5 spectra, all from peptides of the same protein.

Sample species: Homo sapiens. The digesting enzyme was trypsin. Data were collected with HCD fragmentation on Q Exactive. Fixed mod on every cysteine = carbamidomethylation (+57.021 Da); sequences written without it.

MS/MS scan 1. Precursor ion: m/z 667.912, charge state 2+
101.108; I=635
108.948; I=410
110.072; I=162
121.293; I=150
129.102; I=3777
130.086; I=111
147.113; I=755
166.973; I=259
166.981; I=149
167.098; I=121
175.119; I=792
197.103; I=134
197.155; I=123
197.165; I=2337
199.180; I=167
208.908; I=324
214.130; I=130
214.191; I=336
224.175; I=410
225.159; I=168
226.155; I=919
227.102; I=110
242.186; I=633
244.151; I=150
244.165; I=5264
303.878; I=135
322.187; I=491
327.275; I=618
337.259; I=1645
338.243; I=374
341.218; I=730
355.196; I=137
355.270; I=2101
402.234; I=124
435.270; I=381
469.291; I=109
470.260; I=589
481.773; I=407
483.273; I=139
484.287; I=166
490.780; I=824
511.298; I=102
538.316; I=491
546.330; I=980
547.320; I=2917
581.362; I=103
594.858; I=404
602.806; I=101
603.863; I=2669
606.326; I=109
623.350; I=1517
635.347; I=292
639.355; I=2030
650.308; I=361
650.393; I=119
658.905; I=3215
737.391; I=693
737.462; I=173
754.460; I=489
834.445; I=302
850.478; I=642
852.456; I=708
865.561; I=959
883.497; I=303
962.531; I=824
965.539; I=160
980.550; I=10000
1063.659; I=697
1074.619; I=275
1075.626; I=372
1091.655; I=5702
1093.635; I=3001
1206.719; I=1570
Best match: KLLPERKPEPK
Est. probability: 99%
Labelled peaks: y1 (147.113), y2 (244.165), y4 (470.260), y6 (754.460), y7 (883.497), y8 (980.550), y8(2+) (490.780), y9 (1093.635), y9(2+) (547.320), y10 (1206.719), y10(2+) (603.863), b2 (242.186), b3 (355.270), b5 (581.362), b6 (737.462), b7 (865.561), b9 (1091.655), b9(2+) (546.330), b10(2+) (594.858), y1-H2O (129.102), y1-NH3 (130.086), y2-H2O (226.155), y3-H2O (355.196), y8-H2O (962.531), y8-H2O(2+) (481.773), y9-H2O (1075.626), y9-H2O(2+) (538.316), b2-H2O (224.175), b2-NH3 (225.159), b3-H2O (337.259), b3-NH3 (338.243), b9-NH3 (1074.619), a1 (101.108), a2 (214.191), a3 (327.275), a9 (1063.659), prec-H2O(2+) (658.905), int. PE (227.102), int. PERK (511.298), int. PERKPE (737.391)

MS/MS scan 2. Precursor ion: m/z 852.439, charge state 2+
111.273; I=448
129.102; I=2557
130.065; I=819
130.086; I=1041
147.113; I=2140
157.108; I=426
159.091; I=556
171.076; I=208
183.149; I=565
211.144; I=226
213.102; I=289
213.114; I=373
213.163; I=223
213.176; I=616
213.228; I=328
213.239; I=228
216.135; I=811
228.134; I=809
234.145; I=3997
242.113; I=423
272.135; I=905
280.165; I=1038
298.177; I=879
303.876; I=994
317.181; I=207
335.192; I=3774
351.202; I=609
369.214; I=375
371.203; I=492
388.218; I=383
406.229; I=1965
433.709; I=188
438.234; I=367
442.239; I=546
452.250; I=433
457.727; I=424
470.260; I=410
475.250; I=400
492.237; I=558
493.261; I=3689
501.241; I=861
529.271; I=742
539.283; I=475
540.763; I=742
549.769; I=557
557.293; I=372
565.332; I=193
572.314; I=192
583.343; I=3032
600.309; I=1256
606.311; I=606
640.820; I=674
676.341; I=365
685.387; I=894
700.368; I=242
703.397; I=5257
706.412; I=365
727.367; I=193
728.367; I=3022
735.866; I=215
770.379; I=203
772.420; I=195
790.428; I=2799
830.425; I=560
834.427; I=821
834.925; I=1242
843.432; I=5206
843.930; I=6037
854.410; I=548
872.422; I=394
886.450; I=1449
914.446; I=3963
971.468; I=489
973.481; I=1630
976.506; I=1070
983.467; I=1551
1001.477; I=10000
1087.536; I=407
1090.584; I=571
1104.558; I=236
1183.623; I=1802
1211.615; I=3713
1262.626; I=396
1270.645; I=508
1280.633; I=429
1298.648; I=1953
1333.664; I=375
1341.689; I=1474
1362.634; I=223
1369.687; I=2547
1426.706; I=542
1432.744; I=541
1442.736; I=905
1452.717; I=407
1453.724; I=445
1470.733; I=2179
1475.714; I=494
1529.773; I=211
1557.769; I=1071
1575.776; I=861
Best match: RDVASAQWSPLSATSK
Est. probability: 99%
Labelled peaks: y1 (147.113), y2 (234.145), y3 (335.192), y4 (406.229), y5 (493.261), y7 (703.397), y8 (790.428), y9 (976.506), y10 (1104.558), y12 (1262.626), y13 (1333.664), y14 (1432.744), b2 (272.135), b3 (371.203), b4 (442.239), b5 (529.271), b6 (600.309), b7 (728.367), b8 (914.446), b8(2+) (457.727), b9 (1001.477), b9(2+) (501.241), b10(2+) (549.769), b11 (1211.615), b11(2+) (606.311), b12 (1298.648), b13 (1369.687), b14 (1470.733), b14(2+) (735.866), b15 (1557.769), y1-H2O (129.102), y1-NH3 (130.086), y2-H2O (216.135), y3-H2O (317.181), y4-H2O (388.218), y5-H2O (475.250), y7-H2O (685.387), y8-H2O (772.420), y10-NH3 (1087.536), b9-H2O (983.467), b9-H2O(2+) (492.237), b10-H2O(2+) (540.763), b12-H2O (1280.633), b12-H2O(2+) (640.820), b13-H2O(2+) (676.341), b14-H2O (1452.717), b15-H2O(2+) (770.379), a6 (572.314), a7 (700.368), a8 (886.450), a9 (973.481), a11 (1183.623), a12 (1270.645), a13 (1341.689), a14 (1442.736), a15 (1529.773), prec-H2O(2+) (843.432), prec-NH3(2+) (843.930), int. PL-CO (183.149), int. PL (211.144), int. SPL-H2O (280.165), int. SPL (298.177), int. PLSA (369.214), int. PLSAT (470.260), int. PLSATS (557.293), Imm-W (159.091), b14-H2O 13C (1453.724)

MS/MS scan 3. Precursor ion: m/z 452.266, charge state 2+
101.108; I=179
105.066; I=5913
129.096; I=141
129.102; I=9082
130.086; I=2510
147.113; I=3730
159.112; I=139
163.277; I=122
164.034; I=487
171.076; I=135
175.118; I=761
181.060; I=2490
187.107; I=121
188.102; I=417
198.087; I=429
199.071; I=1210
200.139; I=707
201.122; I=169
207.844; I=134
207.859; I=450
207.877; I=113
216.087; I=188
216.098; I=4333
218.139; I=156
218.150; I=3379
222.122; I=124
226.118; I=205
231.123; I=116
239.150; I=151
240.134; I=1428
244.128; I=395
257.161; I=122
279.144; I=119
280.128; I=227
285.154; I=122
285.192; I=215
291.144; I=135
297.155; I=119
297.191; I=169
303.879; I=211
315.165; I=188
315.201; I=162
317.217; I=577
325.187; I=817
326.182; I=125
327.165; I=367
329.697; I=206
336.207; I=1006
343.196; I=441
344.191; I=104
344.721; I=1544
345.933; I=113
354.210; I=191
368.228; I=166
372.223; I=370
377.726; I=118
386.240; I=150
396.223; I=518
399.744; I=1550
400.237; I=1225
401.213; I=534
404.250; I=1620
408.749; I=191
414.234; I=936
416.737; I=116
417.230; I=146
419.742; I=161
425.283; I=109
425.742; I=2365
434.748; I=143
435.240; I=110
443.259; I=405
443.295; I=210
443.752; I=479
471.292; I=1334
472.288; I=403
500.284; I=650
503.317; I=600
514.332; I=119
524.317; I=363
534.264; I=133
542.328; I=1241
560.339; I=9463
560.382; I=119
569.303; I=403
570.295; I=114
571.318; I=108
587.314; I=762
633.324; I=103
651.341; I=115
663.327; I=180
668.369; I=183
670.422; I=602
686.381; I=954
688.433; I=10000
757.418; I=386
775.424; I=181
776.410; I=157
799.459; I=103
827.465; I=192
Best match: SQKGVSVAK
Est. probability: 99%
Labelled peaks: y1 (147.113), y2 (218.150), y3 (317.217), y4 (404.250), y5 (503.317), y6 (560.339), y7 (688.433), y7(2+) (344.721), y8(2+) (408.749), b2 (216.098), b3 (344.191), b4 (401.213), b5 (500.284), b6 (587.314), b7 (686.381), b8 (757.418), y1-H2O (129.102), y1-NH3 (130.086), y2-H2O (200.139), y2-NH3 (201.122), y4-H2O (386.240), y6-H2O (542.328), y7-H2O (670.422), y7-NH3(2+) (336.207), y8-NH3 (799.459), y8-H2O(2+) (399.744), y8-NH3(2+) (400.237), b2-H2O (198.087), b2-NH3 (199.071), b3-H2O (326.182), b3-NH3 (327.165), b6-H2O (569.303), b6-H2O(2+) (285.154), b7-H2O (668.369), a2 (188.102), a5 (472.288), prec-H2O(2+) (443.259), prec-NH3(2+) (443.752), int. VS-CO (159.112), int. VS (187.107), int. GVS-H2O (226.118), int. GVS (244.128), int. QK (257.161), int. KGV (285.192), int. GVSV (343.196), int. KGVS (372.223), Imm-K (101.108)

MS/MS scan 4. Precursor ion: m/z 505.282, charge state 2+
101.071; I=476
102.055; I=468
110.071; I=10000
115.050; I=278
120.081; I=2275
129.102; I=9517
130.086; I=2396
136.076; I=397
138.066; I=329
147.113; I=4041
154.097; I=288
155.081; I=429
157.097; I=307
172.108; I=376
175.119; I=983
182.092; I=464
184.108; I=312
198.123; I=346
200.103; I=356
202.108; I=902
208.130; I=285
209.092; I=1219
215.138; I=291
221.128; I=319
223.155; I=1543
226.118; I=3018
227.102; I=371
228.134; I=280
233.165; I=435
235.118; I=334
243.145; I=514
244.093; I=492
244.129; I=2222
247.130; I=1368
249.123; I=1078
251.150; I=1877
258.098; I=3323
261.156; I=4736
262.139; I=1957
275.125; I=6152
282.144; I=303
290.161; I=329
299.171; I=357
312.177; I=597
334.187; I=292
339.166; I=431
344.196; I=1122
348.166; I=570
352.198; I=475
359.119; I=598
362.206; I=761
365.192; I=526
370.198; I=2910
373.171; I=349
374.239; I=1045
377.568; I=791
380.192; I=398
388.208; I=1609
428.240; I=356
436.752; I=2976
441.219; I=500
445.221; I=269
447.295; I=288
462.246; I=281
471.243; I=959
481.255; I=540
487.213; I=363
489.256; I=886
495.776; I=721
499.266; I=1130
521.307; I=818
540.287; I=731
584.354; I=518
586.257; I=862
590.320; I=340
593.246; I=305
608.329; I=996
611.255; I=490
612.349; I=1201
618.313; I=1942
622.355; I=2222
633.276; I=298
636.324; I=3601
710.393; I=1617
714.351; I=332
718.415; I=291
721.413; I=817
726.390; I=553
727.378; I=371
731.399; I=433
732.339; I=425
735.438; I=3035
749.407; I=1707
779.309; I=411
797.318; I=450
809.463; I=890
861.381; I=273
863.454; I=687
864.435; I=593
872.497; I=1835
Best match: HHITFINK
Est. probability: 99%
Labelled peaks: y1 (147.113), y2 (261.156), y3 (374.239), y4 (521.307), y5 (622.355), y6 (735.438), y7 (872.497), y7(2+) (436.752), b2 (275.125), b3 (388.208), b4 (489.256), b5 (636.324), b6 (749.407), b7 (863.454), y1-H2O (129.102), y1-NH3 (130.086), y2-H2O (243.145), y2-NH3 (244.129), y6-NH3 (718.415), y7-NH3(2+) (428.240), b3-H2O (370.198), b4-H2O (471.243), b5-H2O (618.313), b6-H2O (731.399), a2 (247.130), a5 (608.329), a6 (721.413), int. IT (215.138), int. TF-CO (221.128), int. HI-CO (223.155), int. IN (228.134), int. TF (249.123), int. HI (251.150), int. HIT-H2O (334.187), int. ITF-H2O (344.196), int. HIT (352.198), int. ITF (362.206), int. HITF (499.266), Imm-H (110.071), Imm-F (120.081)

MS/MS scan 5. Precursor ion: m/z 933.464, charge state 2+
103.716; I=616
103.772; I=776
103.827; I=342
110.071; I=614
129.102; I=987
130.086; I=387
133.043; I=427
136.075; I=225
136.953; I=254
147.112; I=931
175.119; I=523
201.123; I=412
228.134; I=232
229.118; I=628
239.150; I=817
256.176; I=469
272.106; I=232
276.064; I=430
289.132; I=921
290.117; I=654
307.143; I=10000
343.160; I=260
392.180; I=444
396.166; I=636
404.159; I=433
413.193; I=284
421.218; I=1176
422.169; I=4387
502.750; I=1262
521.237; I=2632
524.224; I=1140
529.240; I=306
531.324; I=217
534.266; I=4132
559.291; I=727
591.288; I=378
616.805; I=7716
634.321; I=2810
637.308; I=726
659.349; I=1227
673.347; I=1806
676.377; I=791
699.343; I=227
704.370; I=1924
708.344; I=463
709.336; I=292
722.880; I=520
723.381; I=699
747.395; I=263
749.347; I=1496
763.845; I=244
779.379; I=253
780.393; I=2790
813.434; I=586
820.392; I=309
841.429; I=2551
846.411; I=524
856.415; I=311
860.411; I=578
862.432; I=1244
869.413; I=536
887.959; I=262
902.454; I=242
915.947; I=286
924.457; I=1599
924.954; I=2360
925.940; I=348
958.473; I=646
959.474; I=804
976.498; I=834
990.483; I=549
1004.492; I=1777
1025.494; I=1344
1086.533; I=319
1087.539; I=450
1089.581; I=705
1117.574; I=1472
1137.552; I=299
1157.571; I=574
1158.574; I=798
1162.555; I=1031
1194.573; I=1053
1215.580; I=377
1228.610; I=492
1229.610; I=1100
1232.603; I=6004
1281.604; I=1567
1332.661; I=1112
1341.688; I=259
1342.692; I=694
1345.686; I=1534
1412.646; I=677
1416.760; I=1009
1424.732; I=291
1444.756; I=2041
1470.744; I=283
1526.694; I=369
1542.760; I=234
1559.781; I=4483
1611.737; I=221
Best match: VRYDGIHYLDIVDCK
Est. probability: 99%
Labelled peaks: y1 (147.112), y2 (307.143), y3 (422.169), y4 (521.237), y5 (634.321), y6 (749.347), y7 (862.432), y8 (1025.494), y9 (1162.555), y11 (1332.661), b2 (256.176), b4 (534.266), b5 (591.288), b6 (704.370), b7 (841.429), b7(2+) (421.218), b8 (1004.492), b8(2+) (502.750), b9 (1117.574), b9(2+) (559.291), b10 (1232.603), b10(2+) (616.805), b11 (1345.686), b11(2+) (673.347), b12 (1444.756), b12(2+) (722.880), b13 (1559.781), b13(2+) (780.393), b14(2+) (860.411), y1-H2O (129.102), y1-NH3 (130.086), y2-H2O (289.132), y2-NH3 (290.117), y3-H2O (404.159), b2-NH3 (239.150), b10-NH3 (1215.580), b13-NH3 (1542.760), a6 (676.377), a7 (813.434), a8 (976.498), a9 (1089.581), a12 (1416.760), prec-H2O(2+) (924.457), prec-NH3(2+) (924.954), int. LD-CO (201.123), int. LD (229.118), int. DC (276.064), int. YLD (392.180), int. HYLD (529.240), Imm-H (110.071), Imm-C(cam) (133.043), Imm-Y (136.075), b12(2+) 13C (723.381)

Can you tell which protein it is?
Titin (TTN, Q8WZ42).